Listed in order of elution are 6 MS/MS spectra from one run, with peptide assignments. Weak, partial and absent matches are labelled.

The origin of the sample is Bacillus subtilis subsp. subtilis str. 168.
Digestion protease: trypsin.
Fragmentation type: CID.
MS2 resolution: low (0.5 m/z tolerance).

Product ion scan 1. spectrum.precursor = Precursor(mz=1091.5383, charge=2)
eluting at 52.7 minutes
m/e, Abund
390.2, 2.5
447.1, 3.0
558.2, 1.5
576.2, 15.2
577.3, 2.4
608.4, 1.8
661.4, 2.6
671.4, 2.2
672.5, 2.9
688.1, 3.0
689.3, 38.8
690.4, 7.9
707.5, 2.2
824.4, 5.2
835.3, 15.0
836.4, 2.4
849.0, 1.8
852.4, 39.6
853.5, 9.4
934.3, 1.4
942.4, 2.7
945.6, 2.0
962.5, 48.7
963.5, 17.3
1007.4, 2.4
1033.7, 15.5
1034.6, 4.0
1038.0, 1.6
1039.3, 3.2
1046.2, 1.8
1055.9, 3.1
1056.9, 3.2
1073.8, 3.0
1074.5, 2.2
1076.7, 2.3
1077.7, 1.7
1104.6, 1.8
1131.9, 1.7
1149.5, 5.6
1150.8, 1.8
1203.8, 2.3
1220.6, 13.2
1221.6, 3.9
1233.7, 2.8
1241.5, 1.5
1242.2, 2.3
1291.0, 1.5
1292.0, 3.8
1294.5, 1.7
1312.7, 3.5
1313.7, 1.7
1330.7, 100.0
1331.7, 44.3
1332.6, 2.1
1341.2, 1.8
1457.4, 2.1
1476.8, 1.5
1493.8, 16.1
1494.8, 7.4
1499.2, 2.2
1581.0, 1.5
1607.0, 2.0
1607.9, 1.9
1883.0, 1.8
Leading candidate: [Carbamidomethyl]-IEFELYPEAAPGTVANFEK
Match probability: 0.40
Runners-up: IE[Carbamidomethyl]FELYPEAAPGTVANFEK (0.25); IEFE[Carbamidomethyl]LYPEAAPGTVANFEK (0.05)
Too few site-determining ions to place the modification firmly.
Observed mass: 2181.062 Da
What each peak is for the leading candidate:
- b3+, 447.1
- b4+, 576.2
- b4+ 13C, 577.3
- y5+, 608.4
- a5+, 661.4
- b5-H2O+, 671.4
- b5+, 689.3
- y6+, 707.5
- a6+, 824.4
- b6+, 852.4
- b6+ 13C, 853.5
- y17++, 942.4
- y9+, 962.5
- y9+ 13C, 963.5
- y10+, 1033.7
- y10+ 13C, 1034.6
- b9+, 1149.5
- b10+, 1220.6
- b10+ 13C, 1221.6
- y12+, 1233.7
- y13-H2O+, 1312.7
- y13+, 1330.7
- y13+ 13C, 1331.7
- y14+, 1493.8
- y14+ 13C, 1494.8

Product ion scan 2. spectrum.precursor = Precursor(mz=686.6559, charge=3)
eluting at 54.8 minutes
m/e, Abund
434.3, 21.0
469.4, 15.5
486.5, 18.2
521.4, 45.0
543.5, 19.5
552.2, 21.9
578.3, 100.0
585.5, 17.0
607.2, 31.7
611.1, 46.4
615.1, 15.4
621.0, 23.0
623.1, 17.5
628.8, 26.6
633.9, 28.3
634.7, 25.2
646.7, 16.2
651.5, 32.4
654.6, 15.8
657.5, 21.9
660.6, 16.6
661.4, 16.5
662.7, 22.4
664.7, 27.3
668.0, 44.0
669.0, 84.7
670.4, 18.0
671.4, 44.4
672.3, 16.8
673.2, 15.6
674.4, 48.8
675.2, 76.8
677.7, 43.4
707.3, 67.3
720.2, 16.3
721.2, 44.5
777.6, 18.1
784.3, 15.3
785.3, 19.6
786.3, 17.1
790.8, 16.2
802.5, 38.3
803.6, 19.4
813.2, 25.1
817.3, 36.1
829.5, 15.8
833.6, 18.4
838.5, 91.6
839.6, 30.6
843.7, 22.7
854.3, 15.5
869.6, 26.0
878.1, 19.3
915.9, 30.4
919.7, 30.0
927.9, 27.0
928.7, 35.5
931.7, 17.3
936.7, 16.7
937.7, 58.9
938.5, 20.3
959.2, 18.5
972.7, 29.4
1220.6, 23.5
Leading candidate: NSSTIDALSTMVMEGSM[Carbamidomethyl]VK
Match probability: 0.60
Runners-up: NSSTIDALSTMVMEGSMVK[Carbamidomethyl] (0.05); NSSTIDALSTMVME[Carbamidomethyl]GSMVK (0.05)
Too few site-determining ions to place the modification firmly.
Observed mass: 2056.946 Da
What each peak is for the leading candidate:
- y3+, 434.3
- y8++, 469.4
- y4+, 521.4
- y5+, 578.3
- y10++, 585.5
- b12++, 611.1
- y11++, 628.8
- b7-H2O+, 671.4
- b7-H2O+ 13C, 672.3
- y6+, 707.3
- y13++, 721.2
- b8+, 802.5
- b8+ 13C, 803.6
- b16++, 813.2
- y7+, 838.5
- y7+ 13C, 839.6
- y8+, 937.7
- y8+ 13C, 938.5
- y18++, 972.7
- b12+, 1220.6

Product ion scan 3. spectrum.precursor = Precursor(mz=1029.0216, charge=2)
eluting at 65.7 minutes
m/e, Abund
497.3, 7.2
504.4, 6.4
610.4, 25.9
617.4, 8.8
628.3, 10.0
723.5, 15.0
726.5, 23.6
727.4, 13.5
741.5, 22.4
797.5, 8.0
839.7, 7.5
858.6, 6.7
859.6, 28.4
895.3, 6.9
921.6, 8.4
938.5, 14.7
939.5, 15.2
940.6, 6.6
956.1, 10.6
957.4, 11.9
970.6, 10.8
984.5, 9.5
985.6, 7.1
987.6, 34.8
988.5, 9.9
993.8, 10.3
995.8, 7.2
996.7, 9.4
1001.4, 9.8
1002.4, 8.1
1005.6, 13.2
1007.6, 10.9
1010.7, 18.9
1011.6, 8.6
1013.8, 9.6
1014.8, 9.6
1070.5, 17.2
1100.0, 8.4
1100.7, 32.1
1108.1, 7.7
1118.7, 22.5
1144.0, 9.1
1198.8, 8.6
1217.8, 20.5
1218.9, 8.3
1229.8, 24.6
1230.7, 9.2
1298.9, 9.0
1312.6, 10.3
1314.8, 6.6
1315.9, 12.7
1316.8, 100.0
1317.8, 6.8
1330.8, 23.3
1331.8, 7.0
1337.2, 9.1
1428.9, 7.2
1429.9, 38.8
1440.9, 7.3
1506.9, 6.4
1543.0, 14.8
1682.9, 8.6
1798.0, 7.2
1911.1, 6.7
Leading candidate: EGAEQIISEIQNQLQ[Deamidated]N[Deamidated]LK
Match probability: 0.95
Mods: deamidation on Q15 and deamidation on N16
Explained intensity: 52%
Source protein: Transition state regulatory protein AbrB (abrB, P08874)
Observed mass: 2056.029 Da
Order not shown by the fragments: E1-Q5, L17-K18
What each peak is:
- b5-H2O+, 497.3
- y4+, 504.4
- b6-H2O+, 610.4
- y5+, 617.4
- b6+, 628.3
- b7-H2O+, 723.5
- b7+, 741.5
- y7+, 859.6
- b9-H2O+, 939.5
- y8-NH3+, 970.6
- y8+, 987.6
- y8+ 13C, 988.5
- y9+, 1100.7
- b11+, 1198.8
- y10+, 1229.8
- y10+ 13C, 1230.7
- b12+, 1312.6
- y11+, 1316.8
- y11+ 13C, 1317.8
- y12+, 1429.9
- b13+, 1440.9
- y13+, 1543.0
- b15+, 1682.9
- b16+, 1798.0

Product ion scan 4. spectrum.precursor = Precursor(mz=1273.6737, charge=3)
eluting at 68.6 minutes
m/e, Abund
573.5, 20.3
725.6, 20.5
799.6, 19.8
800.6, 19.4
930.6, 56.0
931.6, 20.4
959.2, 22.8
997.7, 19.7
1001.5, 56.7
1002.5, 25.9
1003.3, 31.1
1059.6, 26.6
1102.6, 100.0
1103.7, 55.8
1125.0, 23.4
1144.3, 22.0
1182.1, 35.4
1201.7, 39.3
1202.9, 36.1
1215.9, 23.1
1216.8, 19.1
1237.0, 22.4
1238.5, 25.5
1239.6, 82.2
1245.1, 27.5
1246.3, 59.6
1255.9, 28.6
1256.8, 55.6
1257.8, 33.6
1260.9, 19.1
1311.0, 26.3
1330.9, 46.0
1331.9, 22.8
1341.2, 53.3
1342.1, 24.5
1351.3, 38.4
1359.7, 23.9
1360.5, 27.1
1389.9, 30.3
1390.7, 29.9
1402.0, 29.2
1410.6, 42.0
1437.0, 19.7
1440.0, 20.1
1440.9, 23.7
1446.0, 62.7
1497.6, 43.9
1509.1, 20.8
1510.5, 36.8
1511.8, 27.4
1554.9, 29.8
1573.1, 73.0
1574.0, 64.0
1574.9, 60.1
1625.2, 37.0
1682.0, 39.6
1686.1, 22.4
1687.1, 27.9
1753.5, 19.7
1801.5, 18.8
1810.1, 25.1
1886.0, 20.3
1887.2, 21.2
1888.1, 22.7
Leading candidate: not identified
Observed mass: 3817.999 Da

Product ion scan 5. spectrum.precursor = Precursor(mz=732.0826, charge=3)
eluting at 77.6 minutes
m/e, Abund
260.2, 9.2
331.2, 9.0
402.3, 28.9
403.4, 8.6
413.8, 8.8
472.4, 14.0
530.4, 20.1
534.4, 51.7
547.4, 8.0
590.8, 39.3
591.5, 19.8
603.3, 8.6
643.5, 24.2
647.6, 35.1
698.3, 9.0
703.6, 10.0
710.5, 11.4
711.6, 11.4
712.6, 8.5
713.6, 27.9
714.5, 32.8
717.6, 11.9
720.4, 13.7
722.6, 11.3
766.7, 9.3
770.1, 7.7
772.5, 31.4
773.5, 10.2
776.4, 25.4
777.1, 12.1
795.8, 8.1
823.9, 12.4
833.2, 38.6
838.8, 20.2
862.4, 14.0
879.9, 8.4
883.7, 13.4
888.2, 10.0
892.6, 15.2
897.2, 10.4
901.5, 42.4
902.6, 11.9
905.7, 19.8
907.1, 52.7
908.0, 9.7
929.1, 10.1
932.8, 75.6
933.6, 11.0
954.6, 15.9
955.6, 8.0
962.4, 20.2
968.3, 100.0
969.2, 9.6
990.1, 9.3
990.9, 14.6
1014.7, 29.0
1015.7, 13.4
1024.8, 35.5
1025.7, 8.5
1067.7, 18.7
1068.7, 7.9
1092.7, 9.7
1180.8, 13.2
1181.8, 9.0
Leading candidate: [Carbamidomethyl]-ITLSPEGAQLLLEEIQAALK
Match probability: 0.55
Observed mass: 2193.226 Da
What each peak is:
- y2+, 260.2
- y3+, 331.2
- y4+, 402.3
- y4+ 13C, 403.4
- b4+, 472.4
- y5+, 530.4
- b10++, 534.4
- b11++, 590.8
- y6+, 643.5
- b12++, 647.6
- y13++, 720.4
- y7+, 772.5
- y7+ 13C, 773.5
- b15++, 833.2
- b16-H2O++, 888.2
- y8+, 901.5
- y8+ 13C, 902.6
- y17++, 905.7
- b17++, 932.8
- b9+, 954.6
- b9+ 13C, 955.6
- y18++, 962.4
- b18++, 968.3
- y9+, 1014.7
- y9+ 13C, 1015.7
- b19++, 1024.8
- b10+, 1067.7
- b10+ 13C, 1068.7
- b11+, 1180.8
- b11+ 13C, 1181.8

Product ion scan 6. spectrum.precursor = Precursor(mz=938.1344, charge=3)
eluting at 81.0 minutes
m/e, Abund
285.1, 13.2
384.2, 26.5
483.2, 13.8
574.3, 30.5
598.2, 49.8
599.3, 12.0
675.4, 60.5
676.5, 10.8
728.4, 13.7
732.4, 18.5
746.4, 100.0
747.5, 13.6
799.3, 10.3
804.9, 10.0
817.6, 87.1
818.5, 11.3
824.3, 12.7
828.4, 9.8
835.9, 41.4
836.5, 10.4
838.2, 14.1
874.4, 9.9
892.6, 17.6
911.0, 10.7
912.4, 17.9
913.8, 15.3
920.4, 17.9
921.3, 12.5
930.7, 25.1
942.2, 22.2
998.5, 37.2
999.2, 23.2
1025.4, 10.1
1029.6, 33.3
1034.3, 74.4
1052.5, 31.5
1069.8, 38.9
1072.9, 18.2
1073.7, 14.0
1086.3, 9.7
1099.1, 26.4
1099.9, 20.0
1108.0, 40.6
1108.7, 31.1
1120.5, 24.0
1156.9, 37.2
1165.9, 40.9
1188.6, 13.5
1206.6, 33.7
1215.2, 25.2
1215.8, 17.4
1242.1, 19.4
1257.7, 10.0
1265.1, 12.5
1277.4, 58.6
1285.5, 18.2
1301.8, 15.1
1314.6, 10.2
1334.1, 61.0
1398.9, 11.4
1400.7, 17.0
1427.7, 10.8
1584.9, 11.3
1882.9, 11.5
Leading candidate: [Delta:H(2)C(2)]-EEVVDPEDIDM[Oxidation]LQDLVLAATNEALK
Match probability: 0.90
Mods: an acetaldehyde adduct on the N-terminus and oxidation on M11
Explained intensity: 69%
Source protein: Nucleoid-associated protein YaaK (yaaK, P24281)
Observed mass: 2811.381 Da
Order not shown by the fragments: E1-E2, P6-E7, D8-I9, D10-M11, N21-A23
What each peak is:
- b2+, 285.1
- b3+, 384.2
- b4+, 483.2
- y5+, 574.3
- b5+, 598.2
- b5+ 13C, 599.3
- y6+, 675.4
- y6+ 13C, 676.5
- y7-H2O+, 728.4
- y7+, 746.4
- y7+ 13C, 747.5
- y8+, 817.6
- y8+ 13C, 818.5
- b7+, 824.3
- b14++, 835.9
- b15++, 892.6
- y9-H2O+, 912.4
- b16++, 942.2
- b17++, 998.5
- y10+, 1029.6
- b18++, 1034.3
- b9+, 1052.5
- b19++, 1069.8
- y20-H2O++, 1099.1
- y20++, 1108.0
- b20++, 1120.5
- y21++, 1165.9
- y22++, 1215.2
- y12+, 1257.7
- y23++, 1265.1
- b23++, 1277.4
- b11+, 1314.6
- b24++, 1334.1
- b12+, 1427.7
- b16+, 1882.9